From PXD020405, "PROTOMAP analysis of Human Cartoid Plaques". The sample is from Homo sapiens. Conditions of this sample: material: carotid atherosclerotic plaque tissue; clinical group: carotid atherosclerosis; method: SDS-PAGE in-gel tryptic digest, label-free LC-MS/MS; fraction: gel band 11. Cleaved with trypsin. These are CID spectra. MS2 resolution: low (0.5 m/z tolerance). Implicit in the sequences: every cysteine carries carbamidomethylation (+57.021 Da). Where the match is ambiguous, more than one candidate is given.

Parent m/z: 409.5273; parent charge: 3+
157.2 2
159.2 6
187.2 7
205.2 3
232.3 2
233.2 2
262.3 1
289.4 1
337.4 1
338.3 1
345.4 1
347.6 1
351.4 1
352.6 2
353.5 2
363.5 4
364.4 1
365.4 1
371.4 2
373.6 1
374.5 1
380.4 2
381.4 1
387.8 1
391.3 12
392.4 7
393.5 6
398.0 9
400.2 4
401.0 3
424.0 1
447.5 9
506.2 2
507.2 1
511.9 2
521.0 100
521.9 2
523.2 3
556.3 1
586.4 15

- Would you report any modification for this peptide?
  No, there is none to report.

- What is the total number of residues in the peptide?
  Number of residues: 10.

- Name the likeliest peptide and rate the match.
  DAFKIECMGR
Conf.: firm
Competing matches: n/a

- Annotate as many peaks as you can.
  y3 = 363.5, y4 = 523.2, y7²⁺ = 447.5, y8²⁺ = 521.0, b2 = 187.2, a2 = 159.2